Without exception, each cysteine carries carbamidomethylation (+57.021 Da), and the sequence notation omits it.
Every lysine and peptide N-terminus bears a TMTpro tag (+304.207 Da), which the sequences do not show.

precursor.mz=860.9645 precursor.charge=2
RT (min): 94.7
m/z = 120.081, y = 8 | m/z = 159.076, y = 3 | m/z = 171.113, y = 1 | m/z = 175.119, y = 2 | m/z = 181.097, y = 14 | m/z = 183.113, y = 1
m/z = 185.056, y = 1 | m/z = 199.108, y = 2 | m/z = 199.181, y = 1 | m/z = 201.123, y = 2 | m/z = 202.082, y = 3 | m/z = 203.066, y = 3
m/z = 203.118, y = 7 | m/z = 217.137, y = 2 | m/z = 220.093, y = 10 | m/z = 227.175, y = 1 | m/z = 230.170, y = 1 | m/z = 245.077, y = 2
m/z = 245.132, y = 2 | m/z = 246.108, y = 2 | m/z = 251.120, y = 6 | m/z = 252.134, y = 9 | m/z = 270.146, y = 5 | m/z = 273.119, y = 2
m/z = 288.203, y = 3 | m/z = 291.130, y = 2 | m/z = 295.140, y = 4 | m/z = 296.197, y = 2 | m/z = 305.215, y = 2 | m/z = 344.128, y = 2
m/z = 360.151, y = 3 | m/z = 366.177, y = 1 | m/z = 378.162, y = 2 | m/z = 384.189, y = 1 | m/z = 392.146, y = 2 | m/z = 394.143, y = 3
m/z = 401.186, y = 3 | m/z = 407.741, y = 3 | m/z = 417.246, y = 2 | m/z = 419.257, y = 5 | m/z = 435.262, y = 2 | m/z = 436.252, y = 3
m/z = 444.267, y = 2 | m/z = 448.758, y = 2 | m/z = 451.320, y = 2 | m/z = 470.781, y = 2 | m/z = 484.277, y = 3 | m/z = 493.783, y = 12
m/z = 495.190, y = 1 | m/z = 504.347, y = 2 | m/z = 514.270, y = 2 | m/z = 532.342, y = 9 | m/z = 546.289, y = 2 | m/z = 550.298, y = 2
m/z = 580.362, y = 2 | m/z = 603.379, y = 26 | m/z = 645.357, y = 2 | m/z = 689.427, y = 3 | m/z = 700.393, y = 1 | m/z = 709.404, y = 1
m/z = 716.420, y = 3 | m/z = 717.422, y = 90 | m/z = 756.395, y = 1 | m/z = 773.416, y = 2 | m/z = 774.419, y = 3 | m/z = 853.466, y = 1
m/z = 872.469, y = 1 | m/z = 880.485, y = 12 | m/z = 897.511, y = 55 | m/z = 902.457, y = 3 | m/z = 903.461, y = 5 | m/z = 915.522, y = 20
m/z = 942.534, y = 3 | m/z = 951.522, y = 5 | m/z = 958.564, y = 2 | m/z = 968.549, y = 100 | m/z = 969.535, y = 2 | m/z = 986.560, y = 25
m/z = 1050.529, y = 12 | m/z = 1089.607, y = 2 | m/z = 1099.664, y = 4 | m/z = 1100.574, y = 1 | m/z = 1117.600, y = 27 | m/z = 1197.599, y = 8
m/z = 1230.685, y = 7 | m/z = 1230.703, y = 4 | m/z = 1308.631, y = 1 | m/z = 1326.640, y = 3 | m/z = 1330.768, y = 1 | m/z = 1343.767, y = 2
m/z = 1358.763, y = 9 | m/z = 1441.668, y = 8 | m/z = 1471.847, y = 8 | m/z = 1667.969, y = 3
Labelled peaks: 159.076: internal SA; 171.113: internal PT-CO; 181.097: internal PT-H2O; 183.113: internal LS-H2O; 199.108: internal PT; 199.181: internal LL-CO; 201.123: internal LS; 202.082: y2-H2O; 203.066: y2-NH3; 217.137: internal ML-CO; 220.093: y2; 227.175: internal LL; 245.132: internal ML; 246.108: internal SAS; 252.134: internal PTA-H2O; 270.146: internal PTA; 273.119: y3-H2O; 291.130: y3; 305.215: intact tag; 360.151: y4-H2O; 378.162: y4; 384.189: internal ANPT; 401.186: internal PTAM; 419.257: b1; 504.347: a2; 514.270: internal PTAML; 532.342: b2; 603.379: b3; 689.427: a4; 700.393: b4-NH3; 717.422: b4; 897.511: b6-H2O; 915.522: b6; 958.564: a7; 968.549: b7-H2O; 969.535: b7-NH3; 986.560: b7; 1089.607: a8; 1100.574: b8-NH3; 1117.600: b8; 1230.685: b9; 1343.767: b10
Interpretation: NIANPTAMLLSASN
Conf.: firm
Molecular formula: C67[13C]7H126N18[15N]2O24S
Calculated monoisotopic mass: 1719.9150 Da
Bonds covered: 11 of 13
Cleavage: one end was not made by the enzyme

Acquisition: Taxonomy: Rattus norvegicus. The sample: material: hippocampus; time: young adult (8 weeks old at start); tmt mix: ethanol gavage and water gavage rats; fraction: 11. Enzyme: trypsin. What were the spectra measured on? Q Exactive HF.